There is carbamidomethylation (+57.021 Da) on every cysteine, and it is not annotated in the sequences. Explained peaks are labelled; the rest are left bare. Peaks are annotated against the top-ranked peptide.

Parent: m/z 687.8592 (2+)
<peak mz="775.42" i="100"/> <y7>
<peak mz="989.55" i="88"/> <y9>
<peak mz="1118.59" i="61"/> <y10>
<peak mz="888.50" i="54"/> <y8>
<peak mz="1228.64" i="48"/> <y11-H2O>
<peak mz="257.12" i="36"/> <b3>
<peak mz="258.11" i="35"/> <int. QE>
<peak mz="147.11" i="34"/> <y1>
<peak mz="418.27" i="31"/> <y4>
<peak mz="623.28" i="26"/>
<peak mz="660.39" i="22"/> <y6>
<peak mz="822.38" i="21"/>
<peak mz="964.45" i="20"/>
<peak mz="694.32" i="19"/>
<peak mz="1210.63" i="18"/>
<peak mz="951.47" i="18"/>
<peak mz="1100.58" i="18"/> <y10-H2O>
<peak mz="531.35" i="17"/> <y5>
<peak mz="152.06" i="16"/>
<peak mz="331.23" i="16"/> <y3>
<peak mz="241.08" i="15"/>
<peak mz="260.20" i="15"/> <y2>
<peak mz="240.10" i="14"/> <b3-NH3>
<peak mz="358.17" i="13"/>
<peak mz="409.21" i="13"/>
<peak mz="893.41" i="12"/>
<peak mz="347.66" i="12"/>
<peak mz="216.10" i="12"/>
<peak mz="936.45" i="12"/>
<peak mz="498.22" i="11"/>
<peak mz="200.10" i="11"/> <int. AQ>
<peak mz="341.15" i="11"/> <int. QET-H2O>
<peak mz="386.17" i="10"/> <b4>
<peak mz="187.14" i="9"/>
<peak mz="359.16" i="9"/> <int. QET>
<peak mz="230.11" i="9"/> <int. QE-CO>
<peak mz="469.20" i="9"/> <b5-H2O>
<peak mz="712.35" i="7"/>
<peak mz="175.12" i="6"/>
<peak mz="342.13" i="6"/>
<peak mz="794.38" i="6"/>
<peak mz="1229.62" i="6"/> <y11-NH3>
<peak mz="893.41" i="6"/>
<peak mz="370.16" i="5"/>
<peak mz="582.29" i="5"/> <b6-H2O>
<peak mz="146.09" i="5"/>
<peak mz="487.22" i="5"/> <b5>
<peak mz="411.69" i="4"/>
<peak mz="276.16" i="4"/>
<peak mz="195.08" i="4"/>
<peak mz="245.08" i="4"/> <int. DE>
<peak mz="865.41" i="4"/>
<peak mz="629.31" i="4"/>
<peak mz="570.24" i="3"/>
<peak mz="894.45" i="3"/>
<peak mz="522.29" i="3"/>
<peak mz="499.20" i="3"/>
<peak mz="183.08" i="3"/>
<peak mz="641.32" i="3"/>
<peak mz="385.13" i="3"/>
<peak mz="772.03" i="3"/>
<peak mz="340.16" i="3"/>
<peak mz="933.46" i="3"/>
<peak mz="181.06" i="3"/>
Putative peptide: GAQETIDELSAIK [0.99]
Elemental formula: C58H99N15O23
Calculated monoisotopic mass: 1373.7038 Da
Bonds covered: 10 of 12
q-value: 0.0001
Species: Caenorhabditis elegans
Precursor neutral mass: 1373.704 Da

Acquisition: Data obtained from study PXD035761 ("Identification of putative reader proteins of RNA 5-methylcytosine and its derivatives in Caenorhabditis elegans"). Species of origin: Caenorhabditis elegans. Digestion: trypsin. Data were collected on Q Exactive. Where isotope peaks gave a fragment's charge, it was converted to its singly charged m/z.